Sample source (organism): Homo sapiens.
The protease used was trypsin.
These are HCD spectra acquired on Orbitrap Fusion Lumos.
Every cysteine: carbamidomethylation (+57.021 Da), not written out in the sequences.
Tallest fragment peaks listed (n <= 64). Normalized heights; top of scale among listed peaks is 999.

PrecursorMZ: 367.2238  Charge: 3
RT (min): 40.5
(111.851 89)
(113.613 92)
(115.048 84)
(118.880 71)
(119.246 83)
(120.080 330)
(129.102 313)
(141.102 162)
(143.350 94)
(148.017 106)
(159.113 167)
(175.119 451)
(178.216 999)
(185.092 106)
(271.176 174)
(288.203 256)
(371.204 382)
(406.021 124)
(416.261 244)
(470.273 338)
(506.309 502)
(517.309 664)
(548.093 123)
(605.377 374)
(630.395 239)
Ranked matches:
#1 K[GG]GAVITQIR (0.99)
Formula: C47H86N16O14
Mass error: -1.2 ppm
Matched intensity: 42%
Protein: Vigilin (HDLBP, Q00341)
Taxon: Homo sapiens
Observed mass: 1098.650 Da
Stretches of unproven order: K1-A3
Matched peaks: y1 (175.119) | y2 (288.203) | y3 (416.261) | y4 (517.309) | y5 (630.395) | b3 (371.204) | b4 (470.273) | y2-NH3 (271.176)